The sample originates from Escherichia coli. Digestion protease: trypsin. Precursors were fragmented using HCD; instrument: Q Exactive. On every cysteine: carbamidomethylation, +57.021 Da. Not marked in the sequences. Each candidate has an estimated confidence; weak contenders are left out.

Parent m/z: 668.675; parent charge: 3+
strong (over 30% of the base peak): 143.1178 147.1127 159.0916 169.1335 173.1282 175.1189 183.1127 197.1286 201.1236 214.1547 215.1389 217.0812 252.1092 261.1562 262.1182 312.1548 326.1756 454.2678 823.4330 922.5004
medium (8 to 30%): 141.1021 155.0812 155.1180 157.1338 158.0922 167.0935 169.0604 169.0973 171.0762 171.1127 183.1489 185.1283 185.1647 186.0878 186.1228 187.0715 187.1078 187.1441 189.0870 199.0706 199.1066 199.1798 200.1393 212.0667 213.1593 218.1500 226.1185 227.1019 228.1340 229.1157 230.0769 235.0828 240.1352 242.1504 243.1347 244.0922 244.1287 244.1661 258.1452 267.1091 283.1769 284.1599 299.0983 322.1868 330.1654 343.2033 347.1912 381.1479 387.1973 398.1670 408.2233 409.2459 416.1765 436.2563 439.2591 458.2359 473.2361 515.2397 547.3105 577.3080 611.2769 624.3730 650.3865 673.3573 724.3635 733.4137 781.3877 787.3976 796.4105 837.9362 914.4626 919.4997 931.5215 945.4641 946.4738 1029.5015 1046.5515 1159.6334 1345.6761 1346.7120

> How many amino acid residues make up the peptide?
Its length is 18 residues.

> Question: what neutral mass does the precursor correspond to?
2003.003 Da, calculated as (m/z − 1.00728) × 3.

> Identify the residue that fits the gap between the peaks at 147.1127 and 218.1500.
Measured gap 71.0373 versus residue mass 71.0371: a match to alanine (A).

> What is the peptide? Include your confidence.
ISELSEGQ[+0.9840]IDTLRDEVAK
Match confidence: good
Close rivals: -

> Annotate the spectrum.
- 147.1127: y1
- 173.1282: a2
- 183.1127: b2-18
- 200.1393: y2-18
- 201.1236: b2
- 218.1500: y2
- 312.1548: b3-18
- 330.1654: b3
- 673.3573: y12^2
- 781.3877: y14^2
- 837.9362: y15^2
- 931.5215: y8
- 1046.5515: y9
- 1159.6334: y10

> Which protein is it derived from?
Small ribosomal subunit protein uS13 (rpsM, P0A7T1), residues 45 to 62.